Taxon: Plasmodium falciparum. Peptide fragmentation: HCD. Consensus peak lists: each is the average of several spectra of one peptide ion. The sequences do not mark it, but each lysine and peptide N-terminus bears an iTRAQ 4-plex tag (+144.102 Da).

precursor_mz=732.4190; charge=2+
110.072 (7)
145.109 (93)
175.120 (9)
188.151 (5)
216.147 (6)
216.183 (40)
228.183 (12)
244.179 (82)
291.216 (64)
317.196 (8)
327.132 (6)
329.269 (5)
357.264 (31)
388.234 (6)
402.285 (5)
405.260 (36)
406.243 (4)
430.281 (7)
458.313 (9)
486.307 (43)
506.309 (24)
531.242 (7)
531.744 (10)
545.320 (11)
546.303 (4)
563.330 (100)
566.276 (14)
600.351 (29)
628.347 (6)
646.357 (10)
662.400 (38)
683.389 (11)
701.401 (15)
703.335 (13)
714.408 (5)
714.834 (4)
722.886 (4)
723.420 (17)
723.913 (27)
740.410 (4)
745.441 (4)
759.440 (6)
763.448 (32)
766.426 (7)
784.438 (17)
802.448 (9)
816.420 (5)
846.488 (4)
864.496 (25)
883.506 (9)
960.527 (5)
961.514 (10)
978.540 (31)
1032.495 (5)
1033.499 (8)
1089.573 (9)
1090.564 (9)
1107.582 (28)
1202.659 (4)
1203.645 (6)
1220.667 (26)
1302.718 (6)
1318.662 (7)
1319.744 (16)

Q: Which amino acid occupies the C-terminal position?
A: K (lysine).

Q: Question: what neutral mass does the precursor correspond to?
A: The neutral mass is 1462.823 Da, from (m/z − 1.00728) × 2.

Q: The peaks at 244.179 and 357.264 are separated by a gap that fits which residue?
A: The observed gap, 113.085, agrees with the residue mass of leucine or isoleucine (L/I), 113.084.

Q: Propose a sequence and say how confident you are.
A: VIENTTVGTNK
Assignment confidence: 0.99

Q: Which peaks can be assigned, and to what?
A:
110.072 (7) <n/a>
145.109 (93) <whole tag>
175.120 (9) <n/a>
188.151 (5) <n/a>
216.147 (6) <n/a>
216.183 (40) <a1>
228.183 (12) <n/a>
244.179 (82) <b1>
291.216 (64) <y1>
317.196 (8) <n/a>
327.132 (6) <n/a>
329.269 (5) <a2>
357.264 (31) <b2>
388.234 (6) <y2-NH3>
402.285 (5) <n/a>
405.260 (36) <y2>
406.243 (4) <n/a>
430.281 (7) <n/a>
458.313 (9) <a3>
486.307 (43) <b3>
506.309 (24) <y3>
531.242 (7) <n/a>
531.744 (10) <n/a>
545.320 (11) <y4-H2O>
546.303 (4) <y4-NH3>
563.330 (100) <y4>
566.276 (14) <n/a>
600.351 (29) <b4>
628.347 (6) <n/a>
646.357 (10) <n/a>
662.400 (38) <y5>
683.389 (11) <b5-H2O>
701.401 (15) <b5>
703.335 (13) <n/a>
714.408 (5) <n/a>
714.834 (4) <n/a>
722.886 (4) <n/a>
723.420 (17) <parent-H2O++>
723.913 (27) <parent-NH3++>
740.410 (4) <n/a>
745.441 (4) <y6-H2O>
759.440 (6) <n/a>
763.448 (32) <y6>
766.426 (7) <n/a>
784.438 (17) <b6-H2O>
802.448 (9) <b6>
816.420 (5) <n/a>
846.488 (4) <y7-H2O>
864.496 (25) <y7>
883.506 (9) <b7-H2O>
960.527 (5) <y8-H2O>
961.514 (10) <y8-NH3>
978.540 (31) <y8>
1032.495 (5) <n/a>
1033.499 (8) <n/a>
1089.573 (9) <y9-H2O>
1090.564 (9) <y9-NH3>
1107.582 (28) <y9>
1202.659 (4) <y10-H2O>
1203.645 (6) <y10-NH3>
1220.667 (26) <y10>
1302.718 (6) <n/a>
1318.662 (7) <n/a>
1319.744 (16) <n/a>

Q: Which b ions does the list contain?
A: b1, b2, b3, b4, b5 and b6.

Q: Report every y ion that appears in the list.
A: y1, y2, y3, y4, y5, y6, y7, y8, y9 and y10.